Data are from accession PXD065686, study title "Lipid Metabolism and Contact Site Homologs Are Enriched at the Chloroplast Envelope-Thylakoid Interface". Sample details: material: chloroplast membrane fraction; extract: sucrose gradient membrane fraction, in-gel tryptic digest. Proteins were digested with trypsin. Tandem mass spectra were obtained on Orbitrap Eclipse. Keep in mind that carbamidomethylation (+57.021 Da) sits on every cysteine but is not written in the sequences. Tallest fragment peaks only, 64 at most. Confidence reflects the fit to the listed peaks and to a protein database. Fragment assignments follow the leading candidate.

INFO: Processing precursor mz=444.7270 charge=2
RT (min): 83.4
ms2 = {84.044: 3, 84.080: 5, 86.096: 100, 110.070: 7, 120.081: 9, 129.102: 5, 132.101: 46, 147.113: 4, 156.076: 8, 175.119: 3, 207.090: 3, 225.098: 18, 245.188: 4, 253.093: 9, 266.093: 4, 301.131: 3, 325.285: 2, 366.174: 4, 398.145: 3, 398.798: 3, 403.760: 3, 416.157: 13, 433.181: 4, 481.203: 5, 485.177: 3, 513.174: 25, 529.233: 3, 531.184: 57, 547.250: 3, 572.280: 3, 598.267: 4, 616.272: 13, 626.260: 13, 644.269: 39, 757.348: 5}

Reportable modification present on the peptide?
Yes; deamidation on N1.

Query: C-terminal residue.
Leucine or isoleucine, i.e. L/I.

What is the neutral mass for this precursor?
First m/z − 1.00728, then × 2: 887.439 Da.

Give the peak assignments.
86.096,immonium L/I
110.070,immonium H
132.101,y1
225.098,a2
245.188,y2
253.093,b2
266.093,b4^2
301.131,HY internal
398.145,b3-H2O
416.157,b3
513.174,b4-H2O
531.184,b4
616.272,a5
626.260,b5-H2O
644.269,b5
757.348,b6

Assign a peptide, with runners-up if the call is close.
- N[Deamidated]HYDLLL (near certain, 98%)

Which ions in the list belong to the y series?
y1 and y2.

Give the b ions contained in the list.
b2, b3, b4, b5 and b6.